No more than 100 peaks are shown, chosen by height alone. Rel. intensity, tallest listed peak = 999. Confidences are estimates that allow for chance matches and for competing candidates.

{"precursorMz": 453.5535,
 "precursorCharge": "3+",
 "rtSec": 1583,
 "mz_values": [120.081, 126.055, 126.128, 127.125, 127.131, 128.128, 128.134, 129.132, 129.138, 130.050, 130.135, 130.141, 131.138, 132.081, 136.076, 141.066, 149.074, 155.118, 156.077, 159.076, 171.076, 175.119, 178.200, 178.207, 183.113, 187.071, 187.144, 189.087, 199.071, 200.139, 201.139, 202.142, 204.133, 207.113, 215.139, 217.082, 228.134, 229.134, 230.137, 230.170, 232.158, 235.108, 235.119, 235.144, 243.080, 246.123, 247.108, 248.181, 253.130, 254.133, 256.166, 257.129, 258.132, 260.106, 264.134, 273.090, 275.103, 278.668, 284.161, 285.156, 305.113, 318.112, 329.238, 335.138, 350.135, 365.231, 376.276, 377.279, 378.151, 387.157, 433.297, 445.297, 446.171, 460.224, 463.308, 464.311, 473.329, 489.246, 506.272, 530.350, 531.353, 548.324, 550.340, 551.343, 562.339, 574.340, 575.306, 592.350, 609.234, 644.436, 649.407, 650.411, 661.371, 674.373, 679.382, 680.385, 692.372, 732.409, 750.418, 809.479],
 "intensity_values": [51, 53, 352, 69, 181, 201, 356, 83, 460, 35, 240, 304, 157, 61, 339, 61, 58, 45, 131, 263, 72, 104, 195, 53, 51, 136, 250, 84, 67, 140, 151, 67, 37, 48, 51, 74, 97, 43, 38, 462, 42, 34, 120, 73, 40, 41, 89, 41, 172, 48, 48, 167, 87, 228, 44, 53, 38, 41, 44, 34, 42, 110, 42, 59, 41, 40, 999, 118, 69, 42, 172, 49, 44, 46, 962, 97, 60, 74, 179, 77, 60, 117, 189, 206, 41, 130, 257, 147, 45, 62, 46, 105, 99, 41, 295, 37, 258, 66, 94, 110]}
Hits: {"DAMQYASESK[TMT6plex]": "very strong, 99%"}
Mods: a TMT 6/10/11-plex tag on K10; Explained intensity: 54%; Backbone bonds with an ion: 8 of 9; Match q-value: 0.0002; Neutral mass: 1357.639 Da
Fragment assignments: 126.128 = reporter ion, 127.125 = reporter ion, 127.131 = reporter ion, 128.128 = reporter ion, 128.134 = reporter ion, 129.132 = reporter ion, 129.138 = reporter ion, 130.135 = reporter ion, 130.141 = reporter ion, 131.138 = reporter ion, 136.076 = imm Y, 159.076 = a2+, 187.071 = b2+, 230.170 = intact tag, 232.158 = y2++, 318.112 = b3+, 376.276 = y1+, 377.279 = y1+ 13C, 445.297 = y2-H2O+, 446.171 = b4+, 463.308 = y2+, 464.311 = y2+ 13C, 574.340 = y3-H2O+, 592.350 = y3+, 609.234 = b5+, 661.371 = y4-H2O+, 679.382 = y4+, 680.385 = y4+ 13C, 732.409 = y5-H2O+, 750.418 = y5+

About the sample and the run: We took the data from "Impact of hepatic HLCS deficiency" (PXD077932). Taxon: Mus musculus. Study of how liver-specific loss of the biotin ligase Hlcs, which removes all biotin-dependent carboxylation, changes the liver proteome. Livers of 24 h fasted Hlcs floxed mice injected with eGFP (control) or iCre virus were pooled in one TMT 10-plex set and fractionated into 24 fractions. Recorded for this sample: run type: fraction series; material: liver; genotype: Hlcs floxed; time: 24 h fasted; tmt mix: eGFP-injected control and iCre-injected Hlcs liver knockout; fraction: 2. Proteolysis was carried out with trypsin. The fragmentation method was HCD, and the measurements were made on Orbitrap Fusion Lumos.